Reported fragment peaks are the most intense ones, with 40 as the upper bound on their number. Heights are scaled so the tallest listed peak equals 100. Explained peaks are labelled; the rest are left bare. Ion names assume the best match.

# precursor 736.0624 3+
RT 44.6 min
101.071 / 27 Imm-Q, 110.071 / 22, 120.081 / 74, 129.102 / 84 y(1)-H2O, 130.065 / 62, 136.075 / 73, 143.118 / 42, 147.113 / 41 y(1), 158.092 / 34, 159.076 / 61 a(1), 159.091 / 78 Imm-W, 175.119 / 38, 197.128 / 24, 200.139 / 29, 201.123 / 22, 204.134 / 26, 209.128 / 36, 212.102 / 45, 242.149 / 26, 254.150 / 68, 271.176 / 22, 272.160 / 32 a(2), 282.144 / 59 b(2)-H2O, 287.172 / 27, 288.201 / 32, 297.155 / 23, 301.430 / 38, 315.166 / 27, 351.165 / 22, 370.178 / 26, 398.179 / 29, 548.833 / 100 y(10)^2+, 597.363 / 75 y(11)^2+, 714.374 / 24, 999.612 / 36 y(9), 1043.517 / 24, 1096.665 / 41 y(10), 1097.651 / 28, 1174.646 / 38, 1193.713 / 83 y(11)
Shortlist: {"E(+57.02)ISQPNWTPPPEVTLVLTK": "30%", "(+57.02)-EISQPNWTPPPEVTLVLTK": "5%"}
Neutral mass: 2205.165 Da

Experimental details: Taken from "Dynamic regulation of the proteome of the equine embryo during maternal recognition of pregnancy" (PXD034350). The analysed material came from Equus caballus. The study examines how the proteome and transcriptome of the equine embryo change during maternal recognition of pregnancy. Embryos were collected by uterine flushing from mares on days 10 to 13 after ovulation, and proteins were compared mainly between small (≤5 mm) and large (≥7 mm) embryos. The proteins had been digested by trypsin. Run on Q Exactive HF, fragmented with HCD.